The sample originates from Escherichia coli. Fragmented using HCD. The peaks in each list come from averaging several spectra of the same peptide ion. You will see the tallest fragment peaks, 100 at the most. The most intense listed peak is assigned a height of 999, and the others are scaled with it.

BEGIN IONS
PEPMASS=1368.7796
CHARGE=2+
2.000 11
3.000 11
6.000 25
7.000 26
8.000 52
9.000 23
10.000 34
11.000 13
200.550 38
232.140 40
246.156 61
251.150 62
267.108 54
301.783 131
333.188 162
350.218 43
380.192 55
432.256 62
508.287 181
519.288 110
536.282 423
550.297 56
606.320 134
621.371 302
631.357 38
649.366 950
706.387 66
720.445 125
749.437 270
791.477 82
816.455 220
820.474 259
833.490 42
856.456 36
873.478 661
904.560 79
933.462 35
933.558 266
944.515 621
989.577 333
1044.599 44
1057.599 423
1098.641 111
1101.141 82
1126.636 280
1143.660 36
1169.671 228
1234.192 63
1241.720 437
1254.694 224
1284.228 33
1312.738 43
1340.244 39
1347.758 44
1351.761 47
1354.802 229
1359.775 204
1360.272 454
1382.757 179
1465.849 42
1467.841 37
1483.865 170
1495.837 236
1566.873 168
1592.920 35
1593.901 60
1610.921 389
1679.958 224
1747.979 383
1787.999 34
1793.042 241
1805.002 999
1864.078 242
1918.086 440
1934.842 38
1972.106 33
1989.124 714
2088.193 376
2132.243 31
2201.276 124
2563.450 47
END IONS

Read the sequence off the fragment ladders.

The uncharged mass of the precursor at m/z 1368.7796 (2+) is 2735.545 Da.

We read the y series from the C-terminus, starting from water plus a proton (19.018):
y2 246.156: +227.138 = tentatively A + R, or L/I + N, or Q + V, order unknown
y3 333.188: +87.032 = S
y4 432.256: +99.068 = V
y5 519.288: +87.032 = S
y6 606.320: +87.032 = S
y8 816.455: +210.135 = tentatively L/I + P, order unknown
y9 873.478: +57.023 = G
y10 944.515: +71.037 = A
y11 1057.599: +113.084 = L/I
y13 1241.720: +184.121 = tentatively A + L/I, order unknown
y14 1354.802: +113.082 = L/I
y16 1610.921: +256.119 = perhaps Q + Q
y17 1747.979: +137.058 = H
y18 1805.002: +57.023 = G
y19 1918.086: +113.084 = L/I
y20 1989.124: +71.038 = A
y21 2088.193: +99.069 = V
y22 2201.276: +113.083 = L/I
Taking the last y ion from MH+ leaves 535.28 = a gap that this step does not resolve

b-ion ladder, read starting at the N-terminus, from a single proton (1.007):
b? 536.282: +535.275 = a gap that this step does not resolve
b? 649.366: +113.084 = L/I
b? 989.577: +340.211 = a gap that this step does not resolve
b? 1126.636: +137.059 = H
b? 1254.694: +128.058 = Q
b? 1382.757: +128.063 = Q
b? 1495.837: +113.080 = L/I
b? 1566.873: +71.036 = A
b? 1679.958: +113.085 = L/I
b? 1793.042: +113.084 = L/I
b? 1864.078: +71.036 = A

Combined: [535.275]LVALGHQQLALLAG[210.135]SSVS[227.138]. These steps give only the mass of each gap. L stands for leucine or isoleucine, which have the same mass.

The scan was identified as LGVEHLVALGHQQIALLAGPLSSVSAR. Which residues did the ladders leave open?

The gap of 535.275 is LGVEH, calculated 535.275.
The gap of 210.135 is PL, calculated 210.137.
The gap of 227.138 is AR, calculated 227.138.
The peptide's calculated mass is 2735.545 Da.

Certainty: 99%
Annotation:
  246.16 y2
  251.15 int. HL
  267.11 int. EH
  333.19 y3
  350.22 int. HLV
  380.19 int. EHL
  432.26 y4
  508.29 a5
  519.29 y5
  536.28 b5
  606.32 y6
  621.37 a6
  631.36 b6-H2O
  649.37 b6
  816.46 y8
  856.46 y9-NH3
  873.48 y9
  944.52 y10
  989.58 b10
  1044.60 y21²⁺
  1057.60 y11
  1098.64 a11
  1101.14 y22²⁺
  1126.64 b11
  1169.67 y23²⁺
  1234.19 y24²⁺
  1241.72 y13
  1254.69 b12
  1354.80 y14
  1359.78 prec-H2O²⁺
  1360.27 prec-NH3²⁺
  1382.76 b13
  1465.85 y15-NH3
  1467.84 a14
  1495.84 b14
  1566.87 b15
  1592.92 y16-H2O
  1593.90 y16-NH3
  1610.92 y16
  1679.96 b16
  1747.98 y17
  1793.04 b17
  1805.00 y18
  1864.08 b18
  1918.09 y19
  1972.11 y20-NH3
  1989.12 y20
  2088.19 y21
  2201.28 y22